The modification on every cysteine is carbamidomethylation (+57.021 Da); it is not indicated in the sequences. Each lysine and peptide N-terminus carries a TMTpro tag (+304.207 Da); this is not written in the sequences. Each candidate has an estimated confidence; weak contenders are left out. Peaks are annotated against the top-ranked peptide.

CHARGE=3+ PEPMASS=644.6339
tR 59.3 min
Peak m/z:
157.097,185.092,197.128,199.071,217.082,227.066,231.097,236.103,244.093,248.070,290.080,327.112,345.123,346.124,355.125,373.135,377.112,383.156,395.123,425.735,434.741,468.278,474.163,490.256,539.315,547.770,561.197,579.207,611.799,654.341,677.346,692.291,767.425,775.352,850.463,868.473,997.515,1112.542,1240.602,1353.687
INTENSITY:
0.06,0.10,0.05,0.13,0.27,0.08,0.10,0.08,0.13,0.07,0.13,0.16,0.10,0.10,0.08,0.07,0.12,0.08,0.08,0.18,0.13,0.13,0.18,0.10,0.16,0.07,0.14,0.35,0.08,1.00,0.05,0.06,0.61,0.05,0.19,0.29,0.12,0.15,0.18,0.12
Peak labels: 395.123 -> y3, 579.207 -> y5, 692.291 -> y6, 468.278 -> b1, 539.315 -> b2, 654.341 -> b3, 767.425 -> b4, 868.473 -> b5, 997.515 -> b6, 1112.542 -> b7, 1240.602 -> b8, 1353.687 -> b9, 217.082 -> y2-18, 377.112 -> y3-18, 561.197 -> y5-18, 850.463 -> b5-18, 157.097 -> int(PS-28), 185.092 -> int(PS), 231.097 -> int(TE), 244.093 -> int(DQ), 248.070 -> int(SC), 290.080 -> int(CE), 327.112 -> int(PSC-18), 345.123 -> int(PSC), 346.124 -> int(TED), 355.125 -> int(EDQ-18), 373.135 -> int(EDQ), 474.163 -> int(PSCE)
Ranking:
  YADLTEDQLPSCES	99%
Theoretical neutral mass: 1930.8791 Da
Mass error: +0.4 ppm
Intensity explained: 83%
Bonds covered: 10 of 13
Termini: one end was not made by the enzyme
Residues whose order the peaks leave open: P10-S11, C12-S14

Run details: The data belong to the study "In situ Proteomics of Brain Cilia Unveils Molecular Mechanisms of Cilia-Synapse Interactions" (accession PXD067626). The sample material stems from Mus musculus. Streptavidin bead enrichment of biotinylated proteins, on-bead trypsin digestion, TMTpro labelling, pooling, high-pH reversed-phase fractionation (6 or 12 fractions); nanoLC on Accucore C18 with FAIMS on Orbitrap Exploris 480 or Ascend, HCD MS2. Sample conditions: extract: streptavidin-enriched biotinylated proteins; fraction: fraction 1. Peptides were produced with trypsin as the protease. Fragmented by HCD.